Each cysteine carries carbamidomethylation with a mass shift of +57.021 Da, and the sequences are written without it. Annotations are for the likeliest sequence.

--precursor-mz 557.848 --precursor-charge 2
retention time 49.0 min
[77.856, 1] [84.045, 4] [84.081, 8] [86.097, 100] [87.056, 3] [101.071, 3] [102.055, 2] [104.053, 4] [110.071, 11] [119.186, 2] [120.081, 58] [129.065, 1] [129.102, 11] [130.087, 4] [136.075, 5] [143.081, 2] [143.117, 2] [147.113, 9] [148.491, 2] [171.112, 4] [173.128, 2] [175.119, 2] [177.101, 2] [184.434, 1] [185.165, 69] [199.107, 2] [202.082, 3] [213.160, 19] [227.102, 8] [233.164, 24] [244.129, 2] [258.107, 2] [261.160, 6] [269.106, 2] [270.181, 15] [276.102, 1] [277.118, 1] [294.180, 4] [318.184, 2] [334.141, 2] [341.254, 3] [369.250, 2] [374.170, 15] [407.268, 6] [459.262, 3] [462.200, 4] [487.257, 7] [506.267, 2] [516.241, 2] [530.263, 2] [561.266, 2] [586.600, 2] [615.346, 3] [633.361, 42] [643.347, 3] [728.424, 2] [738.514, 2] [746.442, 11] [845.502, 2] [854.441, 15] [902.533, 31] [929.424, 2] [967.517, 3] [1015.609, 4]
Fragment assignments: y1 (147.113), y3 (407.268), y5 (633.361), y6 (746.442), y7 (845.502), y8 (902.533), y9 (1015.609), b2 (213.160), b3 (270.181), b4 (369.250), y1-H2O (129.102), y1-NH3 (130.087), y5-H2O (615.346), a2 (185.165), a4 (341.254), int IG-CO (143.117), int IG (171.112), int PE-CO (199.107), int PE (227.102), int FL-CO (233.164), int FL (261.160), int EF (277.118), int PEF (374.170), int IPEF (487.257), imm E-H2O (84.045), imm K-NH3 (84.081), imm L/I (86.097), imm E (102.055), imm F (120.081)
Suggested sequence: VIGVIPEFLK
Estimated probability: 0.99
Modified residues: none; Chemical formula: C55H91N11O13; Monoisotopic mass: 1113.6798 Da; Cleavages seen: 7 of 9; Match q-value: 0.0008; Protein match: Cytokinin riboside 5'-monophosphate phosphoribohydrolase (HMP0721_2060, E6MJ75); Location: 59-68; Species: Pseudoramibacter alactolyticus; Residues whose order the peaks leave open: P6-E7, F8-L9

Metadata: Species in the dataset: Anaerostipes caccae and Pseudoramibacter alactolyticus. The sample: material: cells; time: mid-exponential phase. Proteins were digested with trypsin. Measured on Q Exactive (HCD).